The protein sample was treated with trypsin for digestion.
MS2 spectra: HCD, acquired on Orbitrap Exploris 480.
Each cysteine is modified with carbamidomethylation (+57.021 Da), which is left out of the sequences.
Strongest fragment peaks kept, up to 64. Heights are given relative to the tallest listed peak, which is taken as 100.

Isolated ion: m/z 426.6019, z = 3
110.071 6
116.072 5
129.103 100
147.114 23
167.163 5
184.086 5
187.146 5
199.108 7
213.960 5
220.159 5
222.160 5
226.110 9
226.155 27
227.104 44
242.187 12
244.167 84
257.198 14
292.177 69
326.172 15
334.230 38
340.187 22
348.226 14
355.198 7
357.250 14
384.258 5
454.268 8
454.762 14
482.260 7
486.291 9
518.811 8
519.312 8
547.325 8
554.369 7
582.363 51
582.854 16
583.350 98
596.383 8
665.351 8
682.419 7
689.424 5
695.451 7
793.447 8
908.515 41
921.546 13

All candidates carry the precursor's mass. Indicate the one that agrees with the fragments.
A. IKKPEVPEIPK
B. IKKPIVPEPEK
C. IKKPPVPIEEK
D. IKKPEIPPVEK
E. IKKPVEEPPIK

A, IKKPEVPEIPK.

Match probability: 0.99
What each peak is: 129.103 y_1-H2O; 147.114 y_1; 199.108 internal-PE-CO; 226.155 y_2-H2O; 227.104 internal-PE; 242.187 b_2; 244.167 y_2; 257.198 internal-KK; 292.177 y_5^2+; 326.172 internal-PEV; 340.187 internal-PEI; 348.226 b_6^2+; 355.198 internal-KPE; 357.250 y_3; 454.268 internal-KPEV; 454.762 y_8^2+; 486.291 y_4; 518.811 y_9^2+; 519.312 y_9^2+ iso1; 582.854 y_10^2+; 583.350 y_5; 596.383 b_5; 665.351 internal-PEVPEI; 682.419 y_6; 695.451 b_6; 793.447 y_7-H2O; 908.515 y_8; 921.546 b_8